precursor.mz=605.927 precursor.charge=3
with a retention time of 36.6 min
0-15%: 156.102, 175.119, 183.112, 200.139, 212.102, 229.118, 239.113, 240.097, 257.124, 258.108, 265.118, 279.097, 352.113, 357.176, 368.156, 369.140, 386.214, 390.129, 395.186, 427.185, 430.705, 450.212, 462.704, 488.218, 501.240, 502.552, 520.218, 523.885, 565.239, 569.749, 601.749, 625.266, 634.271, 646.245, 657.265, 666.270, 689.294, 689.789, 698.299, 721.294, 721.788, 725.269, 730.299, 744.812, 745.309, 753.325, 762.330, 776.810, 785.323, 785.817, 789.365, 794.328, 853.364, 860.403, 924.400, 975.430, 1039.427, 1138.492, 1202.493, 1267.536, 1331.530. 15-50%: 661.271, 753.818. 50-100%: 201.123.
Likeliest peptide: DIQQEYDAKC[+57.0215]DQM[+15.9949]R
Confidence: secure, 99%
Theoretical neutral mass: 1814.7563 Da; Cleavages seen: 11 of 13; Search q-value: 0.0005; Precursor neutral mass: 1814.759 Da; Order taken from the database: D1-I2, Q12-M13
Peaks accounted for: 175.12 is y1; 200.14 is internal AK; 201.12 is a2; 229.12 is b2; 240.10 is internal QE-18; 257.12 is internal QQ; 258.11 is internal QE; 279.10 is internal YD; 357.18 is b3; 386.21 is y3-64; 395.19 is y6-64^2+; 427.19 is y6^2+; 430.71 is y7-64^2+; 450.21 is y3; 462.70 is y7^2+; 488.22 is y8-64^2+; 501.24 is y4-64; 520.22 is y8^2+; 565.24 is y4; 569.75 is y9-64^2+; 601.75 is y9^2+; 634.27 is y10-64^2+; 657.27 is y10-18^2+; 661.27 is y5-64; 666.27 is y10^2+; 698.30 is y11-64^2+; 721.29 is y11-18^2+; 721.79 is y11-17^2+; 725.27 is y5; 730.30 is y11^2+; 762.33 is y12-64^2+; 785.32 is y12-18^2+; 785.82 is y12-17^2+; 789.37 is y6-64; 794.33 is y12^2+; 853.36 is y6; 860.40 is y7-64; 924.40 is y7; 975.43 is y8-64; 1039.43 is y8; 1138.49 is y9-64; 1202.49 is y9; 1267.54 is y10-64; 1331.53 is y10

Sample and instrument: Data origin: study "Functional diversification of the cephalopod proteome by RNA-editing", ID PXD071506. Species in the dataset: Homo sapiens and Doryteuthis pealeii. The protease used was trypsin. Peptides were fragmented with HCD and the spectra were recorded on Orbitrap Exploris 480.